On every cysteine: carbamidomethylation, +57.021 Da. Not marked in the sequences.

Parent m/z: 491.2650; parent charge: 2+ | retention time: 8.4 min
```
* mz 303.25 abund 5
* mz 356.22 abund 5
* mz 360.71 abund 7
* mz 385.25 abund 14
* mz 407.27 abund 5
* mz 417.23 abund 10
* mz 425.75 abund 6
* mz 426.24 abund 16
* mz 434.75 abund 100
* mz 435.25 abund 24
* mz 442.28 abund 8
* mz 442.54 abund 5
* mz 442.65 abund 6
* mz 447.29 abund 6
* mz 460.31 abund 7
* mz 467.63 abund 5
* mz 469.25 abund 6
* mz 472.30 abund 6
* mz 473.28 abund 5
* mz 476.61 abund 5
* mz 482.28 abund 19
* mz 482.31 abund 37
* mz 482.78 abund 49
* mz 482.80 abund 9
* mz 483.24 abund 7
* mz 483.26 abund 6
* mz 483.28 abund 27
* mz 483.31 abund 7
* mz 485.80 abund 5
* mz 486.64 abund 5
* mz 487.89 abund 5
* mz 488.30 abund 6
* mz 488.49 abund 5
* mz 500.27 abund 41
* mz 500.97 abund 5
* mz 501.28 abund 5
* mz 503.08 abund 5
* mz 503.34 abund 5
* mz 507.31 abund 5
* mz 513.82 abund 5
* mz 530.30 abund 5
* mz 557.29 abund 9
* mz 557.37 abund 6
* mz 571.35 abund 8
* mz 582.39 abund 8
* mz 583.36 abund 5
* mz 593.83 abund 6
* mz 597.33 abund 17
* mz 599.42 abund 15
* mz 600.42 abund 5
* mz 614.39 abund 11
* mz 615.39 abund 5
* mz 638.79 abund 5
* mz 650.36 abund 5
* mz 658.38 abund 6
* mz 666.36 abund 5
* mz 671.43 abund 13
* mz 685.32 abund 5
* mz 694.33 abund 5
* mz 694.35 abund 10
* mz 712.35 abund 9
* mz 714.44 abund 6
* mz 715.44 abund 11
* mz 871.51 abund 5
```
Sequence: RIDDGHRL (0.98)
Modified residues: none
Elemental formula: C40H68N16O13
Calculated monoisotopic mass: 980.5152 Da
Error: +0.3 ppm
Backbone bonds with an ion: 5 of 7
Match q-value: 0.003
Fragment assignments: b(4) at 500.27, b(4)-17 at 483.28, y(5) at 597.33, b(3) at 385.25, b(6) at 694.35, y(6) at 712.35, b(5) at 557.29, a(4) at 472.30, y(3)-18 at 407.27, a(6) at 666.36

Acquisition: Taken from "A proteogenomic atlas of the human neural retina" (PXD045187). This one is from Homo sapiens. Sample conditions: material: neural retina; clinical group: healthy (no visual impairment). Proteins were subjected to digestion with chymotrypsin. MS used: timsTOF Pro 2. Low-resolution MS/MS; allow 0.5 m/z on fragment masses.